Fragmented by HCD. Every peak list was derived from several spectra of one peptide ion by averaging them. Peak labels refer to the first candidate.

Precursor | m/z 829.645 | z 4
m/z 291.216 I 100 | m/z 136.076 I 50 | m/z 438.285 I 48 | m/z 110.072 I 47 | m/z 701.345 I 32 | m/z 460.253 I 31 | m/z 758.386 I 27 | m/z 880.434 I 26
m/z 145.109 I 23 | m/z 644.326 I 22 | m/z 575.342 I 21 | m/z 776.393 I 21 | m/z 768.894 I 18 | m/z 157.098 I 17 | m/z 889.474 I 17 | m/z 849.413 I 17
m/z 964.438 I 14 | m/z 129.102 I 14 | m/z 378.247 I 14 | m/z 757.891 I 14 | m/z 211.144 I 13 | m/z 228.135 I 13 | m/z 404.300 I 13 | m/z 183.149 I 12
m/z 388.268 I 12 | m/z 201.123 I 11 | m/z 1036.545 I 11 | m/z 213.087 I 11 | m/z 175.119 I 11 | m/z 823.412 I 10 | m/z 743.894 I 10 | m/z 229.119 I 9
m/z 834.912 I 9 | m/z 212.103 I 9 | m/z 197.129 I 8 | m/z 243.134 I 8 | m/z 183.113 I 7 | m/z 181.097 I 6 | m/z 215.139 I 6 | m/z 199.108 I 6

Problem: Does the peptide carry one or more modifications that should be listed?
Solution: Yes. Mods: an iTRAQ 4-plex tag on the N-terminus, carbamidomethylation on C21 and an iTRAQ 4-plex tag on K25.

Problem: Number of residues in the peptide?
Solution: Number of residues: 25.

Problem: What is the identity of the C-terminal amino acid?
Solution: That is lysine (K).

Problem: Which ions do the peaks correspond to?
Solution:
110.072	imm H
145.109	tag ion
197.129	int. TL-H2O
201.123	int. ID-CO
215.139	int. TL
228.135	int. NI
229.119	int. ID
291.216	y1
438.285	y2
460.253	b3
575.342	y3
644.326	b10^2
701.345	b11^2
757.891	b12^2
758.386	b6-H2O
776.393	b6
823.412	b13^2
849.413	y5
880.434	b14^2
889.474	b7
964.438	y6
1036.545	b8

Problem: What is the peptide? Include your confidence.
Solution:
  (itraq4)-SIDTNTLFHNNIMNIFSNMDC(cam)NHFK(itraq4)	99%

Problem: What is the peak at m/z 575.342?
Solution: m/z 575.342 is due to y3, that is, the last 3 residues (HFK), charge 1+.

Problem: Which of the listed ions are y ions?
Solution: y1, y2, y3, y5 and y6.